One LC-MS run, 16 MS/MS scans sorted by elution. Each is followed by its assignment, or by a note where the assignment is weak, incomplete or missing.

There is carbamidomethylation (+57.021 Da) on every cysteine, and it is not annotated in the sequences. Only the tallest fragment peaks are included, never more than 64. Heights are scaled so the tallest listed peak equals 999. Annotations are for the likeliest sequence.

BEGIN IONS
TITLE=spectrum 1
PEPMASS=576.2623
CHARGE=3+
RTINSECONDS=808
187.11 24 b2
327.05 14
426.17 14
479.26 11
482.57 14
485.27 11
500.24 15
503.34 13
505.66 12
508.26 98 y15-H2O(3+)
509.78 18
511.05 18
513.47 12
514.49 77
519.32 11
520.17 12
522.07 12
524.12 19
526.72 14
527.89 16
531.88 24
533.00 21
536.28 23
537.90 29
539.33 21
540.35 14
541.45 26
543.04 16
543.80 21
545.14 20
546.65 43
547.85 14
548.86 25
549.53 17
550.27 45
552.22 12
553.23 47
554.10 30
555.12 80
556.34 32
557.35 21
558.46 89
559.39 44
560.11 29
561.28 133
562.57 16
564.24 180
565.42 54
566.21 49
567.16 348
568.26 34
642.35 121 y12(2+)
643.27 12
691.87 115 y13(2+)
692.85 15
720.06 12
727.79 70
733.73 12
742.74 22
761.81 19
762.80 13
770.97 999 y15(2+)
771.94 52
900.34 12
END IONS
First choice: SVSAVSNGSSM(+15.99)VM(+15.99)HSSK
Estimated confidence: 85%

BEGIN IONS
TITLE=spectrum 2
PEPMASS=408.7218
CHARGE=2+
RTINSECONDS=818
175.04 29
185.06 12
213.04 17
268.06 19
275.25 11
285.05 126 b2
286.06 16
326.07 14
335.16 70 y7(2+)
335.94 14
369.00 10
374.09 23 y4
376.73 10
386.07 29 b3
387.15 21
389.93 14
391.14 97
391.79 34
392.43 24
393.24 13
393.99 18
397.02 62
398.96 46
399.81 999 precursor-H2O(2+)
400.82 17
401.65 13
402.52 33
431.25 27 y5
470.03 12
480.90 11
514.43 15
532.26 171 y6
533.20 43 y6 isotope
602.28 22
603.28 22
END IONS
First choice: FHTGVAGK
Estimated confidence: 95%

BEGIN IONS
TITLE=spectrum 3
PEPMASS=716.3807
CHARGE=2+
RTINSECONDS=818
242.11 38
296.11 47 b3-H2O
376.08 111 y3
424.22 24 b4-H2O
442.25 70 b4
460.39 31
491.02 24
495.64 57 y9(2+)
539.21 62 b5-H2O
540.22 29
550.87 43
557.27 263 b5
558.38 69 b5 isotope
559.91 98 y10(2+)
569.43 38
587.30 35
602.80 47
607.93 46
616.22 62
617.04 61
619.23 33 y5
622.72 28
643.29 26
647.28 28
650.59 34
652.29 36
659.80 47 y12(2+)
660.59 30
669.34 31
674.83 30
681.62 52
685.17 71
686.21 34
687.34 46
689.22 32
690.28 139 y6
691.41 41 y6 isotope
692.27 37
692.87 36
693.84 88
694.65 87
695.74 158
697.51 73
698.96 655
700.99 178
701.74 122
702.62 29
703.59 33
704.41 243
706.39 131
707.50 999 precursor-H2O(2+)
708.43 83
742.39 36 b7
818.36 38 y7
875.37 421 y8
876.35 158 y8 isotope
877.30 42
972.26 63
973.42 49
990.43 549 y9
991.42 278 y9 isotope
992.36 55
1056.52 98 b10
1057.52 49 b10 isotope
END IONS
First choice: LSLKDGKAQDNSR
Estimated confidence: 99%

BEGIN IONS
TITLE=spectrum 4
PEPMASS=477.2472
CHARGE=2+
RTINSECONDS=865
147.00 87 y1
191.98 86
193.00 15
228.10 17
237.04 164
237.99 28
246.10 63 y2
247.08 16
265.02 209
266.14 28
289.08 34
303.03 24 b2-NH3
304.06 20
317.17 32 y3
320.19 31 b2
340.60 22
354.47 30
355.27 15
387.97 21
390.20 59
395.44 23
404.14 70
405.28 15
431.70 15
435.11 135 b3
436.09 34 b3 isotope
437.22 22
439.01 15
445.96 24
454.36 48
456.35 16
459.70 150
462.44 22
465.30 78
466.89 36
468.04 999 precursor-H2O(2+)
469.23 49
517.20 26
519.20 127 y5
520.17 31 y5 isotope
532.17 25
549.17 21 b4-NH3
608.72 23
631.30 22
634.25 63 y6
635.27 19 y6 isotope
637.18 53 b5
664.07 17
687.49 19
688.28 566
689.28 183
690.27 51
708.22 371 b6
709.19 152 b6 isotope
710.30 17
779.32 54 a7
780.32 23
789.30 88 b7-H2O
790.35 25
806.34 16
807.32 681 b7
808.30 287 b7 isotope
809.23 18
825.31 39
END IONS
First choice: YRDMAAVK
Estimated confidence: 99%

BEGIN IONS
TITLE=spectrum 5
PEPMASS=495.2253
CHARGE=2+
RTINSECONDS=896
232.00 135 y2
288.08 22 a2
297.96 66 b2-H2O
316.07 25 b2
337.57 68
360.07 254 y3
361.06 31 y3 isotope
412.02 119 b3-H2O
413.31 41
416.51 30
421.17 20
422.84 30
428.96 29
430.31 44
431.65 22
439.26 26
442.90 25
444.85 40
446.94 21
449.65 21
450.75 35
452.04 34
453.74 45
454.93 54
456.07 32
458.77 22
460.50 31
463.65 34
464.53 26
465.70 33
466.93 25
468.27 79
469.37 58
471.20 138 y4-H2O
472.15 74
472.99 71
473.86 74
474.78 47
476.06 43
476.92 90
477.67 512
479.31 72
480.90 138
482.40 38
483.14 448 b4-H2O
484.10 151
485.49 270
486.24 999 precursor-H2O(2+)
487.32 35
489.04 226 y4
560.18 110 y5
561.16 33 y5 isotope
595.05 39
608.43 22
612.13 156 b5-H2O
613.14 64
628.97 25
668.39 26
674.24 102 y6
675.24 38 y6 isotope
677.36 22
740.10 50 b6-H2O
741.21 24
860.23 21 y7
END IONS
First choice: EWNAEQGR
Estimated confidence: 95%

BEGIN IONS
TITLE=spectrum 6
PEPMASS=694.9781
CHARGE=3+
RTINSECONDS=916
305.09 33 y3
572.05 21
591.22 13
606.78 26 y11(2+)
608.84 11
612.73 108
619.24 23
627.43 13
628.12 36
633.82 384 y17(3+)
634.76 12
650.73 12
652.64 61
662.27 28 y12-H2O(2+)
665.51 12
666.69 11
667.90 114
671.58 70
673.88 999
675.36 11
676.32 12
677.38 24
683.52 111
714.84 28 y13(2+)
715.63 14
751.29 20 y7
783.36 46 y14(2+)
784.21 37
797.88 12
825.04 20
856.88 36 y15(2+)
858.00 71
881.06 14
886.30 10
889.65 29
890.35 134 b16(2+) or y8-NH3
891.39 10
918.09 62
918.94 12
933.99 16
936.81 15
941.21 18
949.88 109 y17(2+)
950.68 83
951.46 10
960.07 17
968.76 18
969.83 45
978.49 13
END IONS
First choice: AIGEM(+15.99)HSEM(+15.99)ASRPSFDSAK
Estimated confidence: 99%

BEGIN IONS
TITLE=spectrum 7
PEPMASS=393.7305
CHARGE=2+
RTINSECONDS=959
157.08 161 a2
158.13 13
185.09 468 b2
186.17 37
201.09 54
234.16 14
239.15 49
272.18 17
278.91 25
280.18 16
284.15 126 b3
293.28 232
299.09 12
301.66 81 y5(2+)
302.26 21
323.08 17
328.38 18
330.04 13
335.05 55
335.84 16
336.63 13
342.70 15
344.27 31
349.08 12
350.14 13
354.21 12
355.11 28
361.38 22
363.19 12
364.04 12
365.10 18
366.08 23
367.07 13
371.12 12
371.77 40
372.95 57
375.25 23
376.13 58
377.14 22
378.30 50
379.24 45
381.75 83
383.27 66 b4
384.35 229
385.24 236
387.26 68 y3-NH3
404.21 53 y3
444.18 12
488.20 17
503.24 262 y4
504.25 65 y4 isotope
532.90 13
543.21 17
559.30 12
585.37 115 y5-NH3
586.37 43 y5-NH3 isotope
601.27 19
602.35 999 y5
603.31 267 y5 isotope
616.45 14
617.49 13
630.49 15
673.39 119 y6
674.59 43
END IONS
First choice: IAVVCPK
Estimated confidence: 75%

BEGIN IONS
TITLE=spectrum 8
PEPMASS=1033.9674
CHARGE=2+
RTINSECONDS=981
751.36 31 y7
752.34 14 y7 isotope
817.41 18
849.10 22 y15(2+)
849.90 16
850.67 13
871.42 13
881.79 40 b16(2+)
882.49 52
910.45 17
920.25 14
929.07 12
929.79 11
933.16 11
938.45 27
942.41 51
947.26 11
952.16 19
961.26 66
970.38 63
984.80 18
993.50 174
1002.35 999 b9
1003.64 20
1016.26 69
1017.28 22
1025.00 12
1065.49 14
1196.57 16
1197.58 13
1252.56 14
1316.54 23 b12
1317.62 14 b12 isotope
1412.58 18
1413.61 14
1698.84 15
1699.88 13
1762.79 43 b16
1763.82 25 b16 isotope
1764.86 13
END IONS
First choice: AIGEM(+15.99)HSEMASRPSFDSAK
Estimated confidence: 90%

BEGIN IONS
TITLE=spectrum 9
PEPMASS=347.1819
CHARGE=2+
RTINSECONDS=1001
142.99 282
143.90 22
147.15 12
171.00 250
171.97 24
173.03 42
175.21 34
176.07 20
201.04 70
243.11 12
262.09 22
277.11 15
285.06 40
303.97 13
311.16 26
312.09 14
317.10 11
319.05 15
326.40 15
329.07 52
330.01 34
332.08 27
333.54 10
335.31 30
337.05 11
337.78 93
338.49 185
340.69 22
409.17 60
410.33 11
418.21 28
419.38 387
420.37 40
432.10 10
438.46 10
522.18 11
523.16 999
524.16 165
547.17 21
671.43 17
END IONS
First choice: no confident match

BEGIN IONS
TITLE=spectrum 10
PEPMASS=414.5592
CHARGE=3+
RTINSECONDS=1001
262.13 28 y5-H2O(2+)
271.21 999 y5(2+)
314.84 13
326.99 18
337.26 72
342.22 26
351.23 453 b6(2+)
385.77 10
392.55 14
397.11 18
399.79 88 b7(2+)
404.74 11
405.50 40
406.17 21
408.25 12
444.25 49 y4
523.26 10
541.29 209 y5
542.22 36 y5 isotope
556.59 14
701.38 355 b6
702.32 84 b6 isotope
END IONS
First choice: TKEWGVPPTAR
Estimated confidence: 60%

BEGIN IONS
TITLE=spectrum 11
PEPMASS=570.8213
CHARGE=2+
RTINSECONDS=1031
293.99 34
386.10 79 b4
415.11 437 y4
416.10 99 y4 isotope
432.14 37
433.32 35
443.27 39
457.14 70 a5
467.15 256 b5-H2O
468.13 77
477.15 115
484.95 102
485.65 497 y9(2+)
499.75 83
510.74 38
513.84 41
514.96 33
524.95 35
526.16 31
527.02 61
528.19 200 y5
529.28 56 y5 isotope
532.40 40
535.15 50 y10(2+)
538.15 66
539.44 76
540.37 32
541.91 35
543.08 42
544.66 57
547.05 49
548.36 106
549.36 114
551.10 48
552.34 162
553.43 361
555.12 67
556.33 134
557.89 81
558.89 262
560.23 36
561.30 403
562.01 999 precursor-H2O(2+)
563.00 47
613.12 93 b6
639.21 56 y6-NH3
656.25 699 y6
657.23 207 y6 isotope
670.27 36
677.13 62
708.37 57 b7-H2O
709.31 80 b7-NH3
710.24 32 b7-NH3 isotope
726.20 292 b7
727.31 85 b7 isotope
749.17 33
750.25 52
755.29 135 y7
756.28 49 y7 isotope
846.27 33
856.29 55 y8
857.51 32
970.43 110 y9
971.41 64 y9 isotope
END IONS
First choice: AVNTVQLPNGK
Estimated confidence: 99%

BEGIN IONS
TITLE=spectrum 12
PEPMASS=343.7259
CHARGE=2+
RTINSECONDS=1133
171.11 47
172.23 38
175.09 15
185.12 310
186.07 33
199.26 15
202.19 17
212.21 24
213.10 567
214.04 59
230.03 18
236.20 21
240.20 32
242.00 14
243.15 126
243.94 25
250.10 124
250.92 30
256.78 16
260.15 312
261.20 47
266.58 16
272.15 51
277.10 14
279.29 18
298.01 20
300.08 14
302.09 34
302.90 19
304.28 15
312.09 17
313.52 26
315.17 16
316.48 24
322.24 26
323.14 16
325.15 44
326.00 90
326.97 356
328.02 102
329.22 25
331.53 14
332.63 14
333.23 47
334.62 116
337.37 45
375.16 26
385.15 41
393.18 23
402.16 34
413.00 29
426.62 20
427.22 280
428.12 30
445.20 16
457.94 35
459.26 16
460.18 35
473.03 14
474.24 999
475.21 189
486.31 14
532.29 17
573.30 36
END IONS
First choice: none found

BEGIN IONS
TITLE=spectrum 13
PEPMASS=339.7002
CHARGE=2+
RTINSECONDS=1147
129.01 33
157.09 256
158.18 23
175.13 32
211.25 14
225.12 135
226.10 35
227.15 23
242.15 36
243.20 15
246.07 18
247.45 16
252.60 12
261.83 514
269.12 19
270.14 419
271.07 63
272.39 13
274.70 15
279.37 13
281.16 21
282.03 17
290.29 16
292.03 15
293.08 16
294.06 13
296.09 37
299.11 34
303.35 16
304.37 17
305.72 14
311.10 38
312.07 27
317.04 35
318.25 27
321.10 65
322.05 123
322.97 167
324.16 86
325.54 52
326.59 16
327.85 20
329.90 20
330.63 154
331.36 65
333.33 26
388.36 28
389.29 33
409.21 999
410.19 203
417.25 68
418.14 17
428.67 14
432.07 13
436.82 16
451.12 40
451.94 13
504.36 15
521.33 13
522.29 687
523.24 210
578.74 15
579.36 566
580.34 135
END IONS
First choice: unidentified

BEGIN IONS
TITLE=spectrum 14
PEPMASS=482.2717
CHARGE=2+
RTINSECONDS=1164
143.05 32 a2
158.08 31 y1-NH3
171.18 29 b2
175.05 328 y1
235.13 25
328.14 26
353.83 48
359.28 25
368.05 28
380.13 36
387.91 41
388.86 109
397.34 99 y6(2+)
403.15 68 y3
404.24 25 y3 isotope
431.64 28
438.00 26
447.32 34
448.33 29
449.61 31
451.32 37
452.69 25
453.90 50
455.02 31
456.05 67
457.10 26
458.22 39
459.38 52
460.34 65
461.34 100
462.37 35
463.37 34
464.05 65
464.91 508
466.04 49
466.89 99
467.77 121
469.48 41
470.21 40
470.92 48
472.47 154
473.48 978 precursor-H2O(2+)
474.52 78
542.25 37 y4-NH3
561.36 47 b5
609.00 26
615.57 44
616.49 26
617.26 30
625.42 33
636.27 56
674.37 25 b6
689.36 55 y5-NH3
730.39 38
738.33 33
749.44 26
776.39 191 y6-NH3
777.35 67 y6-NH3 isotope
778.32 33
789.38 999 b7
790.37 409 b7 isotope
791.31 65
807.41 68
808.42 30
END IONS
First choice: GLSFRLDR
Estimated confidence: 90%

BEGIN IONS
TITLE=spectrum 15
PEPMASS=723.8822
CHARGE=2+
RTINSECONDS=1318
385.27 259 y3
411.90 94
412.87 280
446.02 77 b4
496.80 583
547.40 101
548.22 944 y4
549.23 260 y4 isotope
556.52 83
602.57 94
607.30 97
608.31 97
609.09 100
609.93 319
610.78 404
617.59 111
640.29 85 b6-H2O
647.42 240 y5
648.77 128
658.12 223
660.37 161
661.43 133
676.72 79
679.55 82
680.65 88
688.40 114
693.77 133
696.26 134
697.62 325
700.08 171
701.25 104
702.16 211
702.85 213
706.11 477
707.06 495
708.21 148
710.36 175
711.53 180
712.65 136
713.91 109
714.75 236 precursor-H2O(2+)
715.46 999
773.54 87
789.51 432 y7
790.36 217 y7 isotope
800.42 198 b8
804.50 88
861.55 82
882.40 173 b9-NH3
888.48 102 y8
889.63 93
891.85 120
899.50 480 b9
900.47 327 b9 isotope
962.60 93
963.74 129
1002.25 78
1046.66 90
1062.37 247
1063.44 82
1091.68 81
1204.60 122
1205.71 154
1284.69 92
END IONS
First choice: SNEDLVAAVYPLR
Estimated confidence: 90%

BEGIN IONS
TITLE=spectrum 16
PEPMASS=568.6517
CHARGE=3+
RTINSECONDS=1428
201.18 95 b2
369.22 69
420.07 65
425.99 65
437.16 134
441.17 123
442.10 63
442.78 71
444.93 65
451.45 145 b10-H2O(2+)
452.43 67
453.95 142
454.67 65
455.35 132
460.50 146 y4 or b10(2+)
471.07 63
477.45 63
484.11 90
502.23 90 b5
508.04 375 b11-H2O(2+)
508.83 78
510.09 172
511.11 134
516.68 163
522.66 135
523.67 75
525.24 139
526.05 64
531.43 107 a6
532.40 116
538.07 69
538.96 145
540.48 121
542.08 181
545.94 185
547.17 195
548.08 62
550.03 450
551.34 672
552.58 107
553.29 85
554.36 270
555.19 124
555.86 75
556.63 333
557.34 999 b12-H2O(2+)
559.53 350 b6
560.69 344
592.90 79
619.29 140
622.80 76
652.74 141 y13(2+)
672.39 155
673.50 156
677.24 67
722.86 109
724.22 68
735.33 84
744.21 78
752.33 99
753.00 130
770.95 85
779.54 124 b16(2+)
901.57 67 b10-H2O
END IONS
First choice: AESLTGSATTLVLEALK
Estimated confidence: 90%

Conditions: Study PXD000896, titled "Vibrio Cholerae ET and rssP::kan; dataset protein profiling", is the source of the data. The material is from Vibrio cholerae. The study asks how the rhomboid-like protease rhombosortase (RssP) affects the release of GlyGly-CTERM proteins such as the serine protease VesB by Vibrio cholerae. Culture supernatants of wild type and an rssP::kan insertion mutant grown in LB were pooled from three experiments, separated by SDS-PAGE into ten gel segments and compared by spectral counting. Sample details: strain: N16961 (El Tor O1); material: culture supernatant; genotype: wild type; medium: LB broth; fraction: gel segment 10. Peptides were produced with trypsin as the protease. Data were collected on LTQ Orbitrap Velos. Fragment masses are of low resolution, good to about 0.5 m/z.